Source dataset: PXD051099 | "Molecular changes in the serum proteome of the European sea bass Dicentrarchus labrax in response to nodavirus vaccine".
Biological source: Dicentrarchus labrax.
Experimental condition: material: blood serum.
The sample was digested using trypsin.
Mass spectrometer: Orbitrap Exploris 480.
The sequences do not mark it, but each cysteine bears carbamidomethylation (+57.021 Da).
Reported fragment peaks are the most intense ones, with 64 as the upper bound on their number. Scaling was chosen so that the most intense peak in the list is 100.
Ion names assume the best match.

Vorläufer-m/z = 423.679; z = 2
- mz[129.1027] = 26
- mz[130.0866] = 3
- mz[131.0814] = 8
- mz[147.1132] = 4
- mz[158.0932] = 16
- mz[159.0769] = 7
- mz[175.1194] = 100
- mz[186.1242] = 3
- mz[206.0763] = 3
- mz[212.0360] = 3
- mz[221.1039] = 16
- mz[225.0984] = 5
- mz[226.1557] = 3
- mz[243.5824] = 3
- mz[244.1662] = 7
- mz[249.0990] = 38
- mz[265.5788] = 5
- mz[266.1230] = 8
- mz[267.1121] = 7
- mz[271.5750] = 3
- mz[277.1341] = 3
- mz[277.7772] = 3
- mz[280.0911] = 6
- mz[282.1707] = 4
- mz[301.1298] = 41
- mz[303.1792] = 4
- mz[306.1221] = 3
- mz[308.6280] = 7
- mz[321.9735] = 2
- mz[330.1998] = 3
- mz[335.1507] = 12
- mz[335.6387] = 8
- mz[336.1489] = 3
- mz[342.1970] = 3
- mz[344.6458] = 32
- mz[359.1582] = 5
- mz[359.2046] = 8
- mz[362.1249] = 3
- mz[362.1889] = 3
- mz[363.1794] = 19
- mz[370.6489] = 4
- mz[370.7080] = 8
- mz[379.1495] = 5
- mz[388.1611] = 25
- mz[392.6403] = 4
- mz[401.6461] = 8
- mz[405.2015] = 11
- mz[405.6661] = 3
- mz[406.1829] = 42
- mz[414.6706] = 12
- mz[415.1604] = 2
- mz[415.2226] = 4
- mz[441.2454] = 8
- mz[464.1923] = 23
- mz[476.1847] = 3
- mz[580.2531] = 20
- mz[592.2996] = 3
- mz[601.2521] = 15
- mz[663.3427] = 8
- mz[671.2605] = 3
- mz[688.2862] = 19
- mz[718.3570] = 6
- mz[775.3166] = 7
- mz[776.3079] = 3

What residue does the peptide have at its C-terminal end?
Arginine (R).

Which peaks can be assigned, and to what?
175.1194: y1 +R
335.1507: y2 +C
464.1923: y3 +E
601.2521: y4 +H
301.1298: y4++
688.2862: y5 +S
344.6458: y5++
775.3166: y6 +S
388.1611: y6++
159.0769: b2 +AS
158.0932: y1-NH3
671.2605: y5-NH3
335.6387: y5-H2O++
131.0814: a2
414.6706: parent-H2O++
225.0984: int SH

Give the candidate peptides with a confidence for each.
ASSHECR 99%

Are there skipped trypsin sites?
No, none.

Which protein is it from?
Vitellogenin domain-containing protein (apobb.1, A0A8C4GX89), residues 1835 to 1841.

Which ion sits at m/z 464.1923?
At m/z 464.1923: y3, corresponding to the last 3 residues (ECR), charge 1+.

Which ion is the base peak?
The peak at m/z 175.1194 belongs to y1, i.e. the last residue (R), charge 1+.